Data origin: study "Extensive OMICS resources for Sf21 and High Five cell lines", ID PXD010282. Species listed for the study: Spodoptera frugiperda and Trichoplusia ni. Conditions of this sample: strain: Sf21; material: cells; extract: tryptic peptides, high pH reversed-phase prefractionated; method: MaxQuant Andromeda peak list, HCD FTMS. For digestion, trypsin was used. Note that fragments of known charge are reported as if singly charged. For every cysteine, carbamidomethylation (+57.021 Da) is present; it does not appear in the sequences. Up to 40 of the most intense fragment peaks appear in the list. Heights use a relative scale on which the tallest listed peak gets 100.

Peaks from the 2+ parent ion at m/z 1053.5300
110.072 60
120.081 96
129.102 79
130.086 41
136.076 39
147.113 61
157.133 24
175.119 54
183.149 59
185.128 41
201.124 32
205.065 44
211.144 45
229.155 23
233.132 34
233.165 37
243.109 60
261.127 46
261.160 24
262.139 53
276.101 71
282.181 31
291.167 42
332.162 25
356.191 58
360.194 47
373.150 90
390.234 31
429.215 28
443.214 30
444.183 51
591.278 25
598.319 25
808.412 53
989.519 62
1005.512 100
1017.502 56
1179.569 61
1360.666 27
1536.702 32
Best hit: GVTPLAM[+15.9949]LQANADSLW[+31.9898]VGSK
Reliability: 0.40
Other contenders: something unlisted [0.60]
Precursor neutral mass: 2105.045 Da
Fragment ions: 129.10 a2 | 147.11 y1 | 1179.57 y11 | 808.41 y7 | 291.17 y3 | 130.09 y1-NH3 | 390.23 y4 | 282.18 int PLA | 429.22 int PLAM[+15.9949] | 332.16 int LAM[+15.9949] | 591.28 y5-NH3